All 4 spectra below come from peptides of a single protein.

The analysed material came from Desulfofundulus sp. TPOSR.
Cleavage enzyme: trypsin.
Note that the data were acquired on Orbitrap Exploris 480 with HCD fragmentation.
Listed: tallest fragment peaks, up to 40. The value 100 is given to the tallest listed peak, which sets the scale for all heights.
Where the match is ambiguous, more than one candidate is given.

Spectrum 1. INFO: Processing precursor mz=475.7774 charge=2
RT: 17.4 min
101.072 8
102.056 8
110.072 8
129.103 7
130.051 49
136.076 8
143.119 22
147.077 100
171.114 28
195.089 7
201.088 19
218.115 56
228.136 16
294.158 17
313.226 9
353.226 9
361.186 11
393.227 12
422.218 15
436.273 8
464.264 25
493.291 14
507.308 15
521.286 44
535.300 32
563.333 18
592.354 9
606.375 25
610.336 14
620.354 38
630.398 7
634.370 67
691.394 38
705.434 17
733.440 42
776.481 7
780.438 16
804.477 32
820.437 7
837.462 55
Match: LGGIGHVVAQ - 99%
Ion assignments: 147.077 y1; 634.370 b7; 218.115 y2; 837.462 y9; 130.051 y1-NH3; 733.440 b8; 535.300 b6; 804.477 b9; 171.114 b2; 606.375 a7; 143.119 a2; 201.088 y2-NH3; 294.158 GHV internal; 228.136 b3; 780.438 y8; 507.308 a6; 610.336 y6; 393.227 GHVV internal; 110.072 H immonium; 101.072 Q immonium; 820.437 y9-NH3; 776.481 a9; 195.089 GH internal

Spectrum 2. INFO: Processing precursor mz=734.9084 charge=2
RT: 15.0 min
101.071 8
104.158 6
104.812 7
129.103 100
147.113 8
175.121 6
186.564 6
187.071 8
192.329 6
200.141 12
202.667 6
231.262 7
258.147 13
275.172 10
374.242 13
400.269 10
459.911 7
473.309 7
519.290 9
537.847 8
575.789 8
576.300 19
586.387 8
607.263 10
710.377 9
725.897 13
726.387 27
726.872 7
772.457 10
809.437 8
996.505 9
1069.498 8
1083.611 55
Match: EGAKPVDGELVVQK - 99%
Ion assignments: 129.103 y1-H2O; 1083.611 y10; 726.387 prec-NH3^2; 725.897 prec-H2O^2; 374.242 y3; 258.147 y2-NH3; 200.141 AK internal; 275.172 y2; 772.457 y7; 996.505 b10; 187.071 b2; 147.113 y1; 101.071 Q immonium; 586.387 y5; 473.309 y4

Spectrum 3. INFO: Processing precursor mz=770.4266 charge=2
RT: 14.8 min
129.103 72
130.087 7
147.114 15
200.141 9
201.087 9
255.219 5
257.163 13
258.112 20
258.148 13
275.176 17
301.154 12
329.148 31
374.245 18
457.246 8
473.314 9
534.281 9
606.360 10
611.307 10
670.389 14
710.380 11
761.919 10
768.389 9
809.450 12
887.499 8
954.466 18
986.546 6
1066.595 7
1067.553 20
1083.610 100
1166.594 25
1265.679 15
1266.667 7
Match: AEGAKPVDGELVVQK - 99%
Ion assignments: 1083.610 y10; 129.103 y1-H2O; 329.148 b4; 1166.594 b12; 1067.553 b11; 258.112 b3; 374.245 y3; 954.466 b10; 275.176 y2; 147.114 y1; 1265.679 b13; 670.389 y13^2; 257.163 y2-H2O; 258.148 y2-NH3; 301.154 a4; 611.307 PVDGEL internal; 606.360 y11^2; 761.919 prec-NH3^2; 200.141 AK internal; 201.087 b2; 473.314 y4; 768.389 b8; 534.281 b11^2; 887.499 y8; 457.246 b5; 130.087 y1-NH3; 1066.595 y10-NH3; 986.546 y9

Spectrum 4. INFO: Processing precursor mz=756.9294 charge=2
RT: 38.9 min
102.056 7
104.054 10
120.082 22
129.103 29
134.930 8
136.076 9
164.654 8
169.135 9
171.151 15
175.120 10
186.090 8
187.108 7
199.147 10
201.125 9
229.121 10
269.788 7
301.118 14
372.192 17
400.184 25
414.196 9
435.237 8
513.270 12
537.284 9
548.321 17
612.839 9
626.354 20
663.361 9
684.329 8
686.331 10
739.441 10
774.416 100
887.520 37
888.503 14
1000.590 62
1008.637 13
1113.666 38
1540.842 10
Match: GGADVILIPEIPYR - 99%
Ion assignments: 774.416 y6; 1000.590 y8; 1113.666 y9; 400.184 b5; 626.354 b7; 372.192 a5; 548.321 y4; 301.118 b4; 513.270 b6; 175.120 y1; 739.441 b8; 136.076 Y immonium; 435.237 y3; 186.090 b3; 102.056 E immonium

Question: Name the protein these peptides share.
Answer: ATP-dependent 6-phosphofructokinase (pfkA, A0A1M6DFJ2, Desulfofundulus thermosubterraneus).

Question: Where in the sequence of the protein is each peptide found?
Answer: GGADVILIPEIPYR (202-215), AEGAKPVDGELVVQK (239-253), EGAKPVDGELVVQK (240-253), LGGIGHVVAQ (264-273).

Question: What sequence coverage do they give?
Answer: Out of 366 residues, 39; that is 11%.